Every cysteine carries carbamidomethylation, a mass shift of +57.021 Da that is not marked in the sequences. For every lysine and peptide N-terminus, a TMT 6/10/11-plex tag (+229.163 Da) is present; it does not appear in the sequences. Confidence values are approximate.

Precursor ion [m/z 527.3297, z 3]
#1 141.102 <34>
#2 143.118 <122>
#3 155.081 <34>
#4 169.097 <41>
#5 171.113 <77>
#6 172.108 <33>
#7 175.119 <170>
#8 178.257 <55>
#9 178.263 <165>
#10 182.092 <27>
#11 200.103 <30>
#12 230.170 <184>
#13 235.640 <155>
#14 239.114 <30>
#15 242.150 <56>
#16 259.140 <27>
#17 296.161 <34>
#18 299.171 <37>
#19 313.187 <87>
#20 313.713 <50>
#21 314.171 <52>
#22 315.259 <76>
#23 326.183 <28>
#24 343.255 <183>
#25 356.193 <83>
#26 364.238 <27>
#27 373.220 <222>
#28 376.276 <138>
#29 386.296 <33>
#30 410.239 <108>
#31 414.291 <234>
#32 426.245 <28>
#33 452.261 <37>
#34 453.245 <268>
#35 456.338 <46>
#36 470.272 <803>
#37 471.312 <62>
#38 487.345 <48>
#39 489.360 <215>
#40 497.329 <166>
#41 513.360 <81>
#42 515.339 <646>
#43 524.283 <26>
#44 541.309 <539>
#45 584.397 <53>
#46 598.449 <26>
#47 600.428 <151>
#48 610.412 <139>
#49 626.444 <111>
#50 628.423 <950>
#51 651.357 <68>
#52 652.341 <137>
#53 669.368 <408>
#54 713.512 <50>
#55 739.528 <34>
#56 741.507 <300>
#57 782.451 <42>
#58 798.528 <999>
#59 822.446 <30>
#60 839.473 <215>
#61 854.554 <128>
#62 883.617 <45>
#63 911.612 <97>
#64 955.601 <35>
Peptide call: LATLLGLQAPPTR
Match probability: 99%
Formula: C69[13C]4H127N18[15N]O19
Intensity explained: 85%
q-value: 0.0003
Protein match: Eukaryotic translation initiation factor 3 subunit A (EIF3A, A0A061IEX0)
Protein positions: 380-392
Observed mass: 1578.967 Da
Order not fixed by the main ion series: P11-T12
Peaks accounted for:
#1 141.102 <34> int AP-CO
#2 143.118 <122> int LG-CO
#3 155.081 <34> n/a
#4 169.097 <41> int AP
#5 171.113 <77> int LG
#6 172.108 <33> int QA-CO
#7 175.119 <170> y(1)
#8 178.257 <55> n/a
#9 178.263 <165> n/a
#10 182.092 <27> n/a
#11 200.103 <30> int QA
#12 230.170 <184> whole tag
#13 235.640 <155> y(4)^2
#14 239.114 <30> n/a
#15 242.150 <56> int LQ
#16 259.140 <27> y(2)-NH3
#17 296.161 <34> int PPT
#18 299.171 <37> int GLQ
#19 313.187 <87> int LQA
#20 313.713 <50> n/a
#21 314.171 <52> n/a
#22 315.259 <76> a(1)
#23 326.183 <28> y(6)-H2O^2
#24 343.255 <183> b(1)
#25 356.193 <83> y(3)-NH3
#26 364.238 <27> n/a
#27 373.220 <222> y(3)
#28 376.276 <138> n/a
#29 386.296 <33> a(2)
#30 410.239 <108> int LQAP
#31 414.291 <234> b(2)
#32 426.245 <28> n/a
#33 452.261 <37> y(4)-H2O
#34 453.245 <268> y(4)-NH3
#35 456.338 <46> n/a
#36 470.272 <803> y(4)
#37 471.312 <62> n/a
#38 487.345 <48> a(3)
#39 489.360 <215> n/a
#40 497.329 <166> b(3)-H2O
#41 513.360 <81> n/a
#42 515.339 <646> b(3)
#43 524.283 <26> y(5)-NH3
#44 541.309 <539> y(5)
#45 584.397 <53> n/a
#46 598.449 <26> n/a
#47 600.428 <151> a(4)
#48 610.412 <139> b(4)-H2O
#49 626.444 <111> n/a
#50 628.423 <950> b(4)
#51 651.357 <68> y(6)-H2O
#52 652.341 <137> y(6)-NH3
#53 669.368 <408> y(6)
#54 713.512 <50> a(5)
#55 739.528 <34> n/a
#56 741.507 <300> b(5)
#57 782.451 <42> y(7)
#58 798.528 <999> b(6)
#59 822.446 <30> y(8)-NH3
#60 839.473 <215> y(8)
#61 854.554 <128> n/a
#62 883.617 <45> a(7)
#63 911.612 <97> b(7)
#64 955.601 <35> n/a

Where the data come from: This sample is of Cricetulus griseus origin. Recorded for this sample: tmt channels: CHO-K1-IgG cells, CHL-YN-IgG cells, lung tissue (triplicates); fraction: 23. Protein cleavage by trypsin. The mass spectrometer used was Orbitrap Fusion Lumos, with HCD as the fragmentation method.